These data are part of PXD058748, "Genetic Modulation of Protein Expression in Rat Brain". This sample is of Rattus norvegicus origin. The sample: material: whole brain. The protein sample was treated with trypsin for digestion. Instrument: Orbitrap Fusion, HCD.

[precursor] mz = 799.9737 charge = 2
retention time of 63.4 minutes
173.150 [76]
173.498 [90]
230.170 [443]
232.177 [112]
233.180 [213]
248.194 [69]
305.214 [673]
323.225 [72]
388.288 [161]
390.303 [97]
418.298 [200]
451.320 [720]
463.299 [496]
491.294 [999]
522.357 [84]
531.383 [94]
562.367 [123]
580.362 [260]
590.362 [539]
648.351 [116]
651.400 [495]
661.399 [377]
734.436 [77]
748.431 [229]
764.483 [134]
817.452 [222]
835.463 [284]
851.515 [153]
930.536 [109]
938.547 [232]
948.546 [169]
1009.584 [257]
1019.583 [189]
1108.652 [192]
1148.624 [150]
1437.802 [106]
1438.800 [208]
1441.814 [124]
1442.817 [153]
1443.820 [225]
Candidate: [+304.2071]-WVASSIAEK[+304.2071], 99%
PTMs: a TMTpro tag on the N-terminus and a TMTpro tag on K9
Chemical formula: C61[13C]14H121N13[15N]4O20
Calculated monoisotopic mass: 1597.9325 Da
Precursor error: +0.2 ppm
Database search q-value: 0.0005
Species: Rattus norvegicus
Order taken from the database: none
Fragment ions:
- 305.214: tag ion
- 451.320: y_1
- 463.299: a_1
- 491.294: b_1
- 562.367: a_2
- 580.362: y_2
- 590.362: b_2
- 651.400: y_3
- 661.399: b_3
- 748.431: b_4
- 764.483: y_4
- 817.452: b_5-H2O
- 835.463: b_5
- 851.515: y_5
- 930.536: b_6-H2O
- 938.547: y_6
- 948.546: b_6
- 1009.584: y_7
- 1019.583: b_7
- 1108.652: y_8
- 1148.624: b_8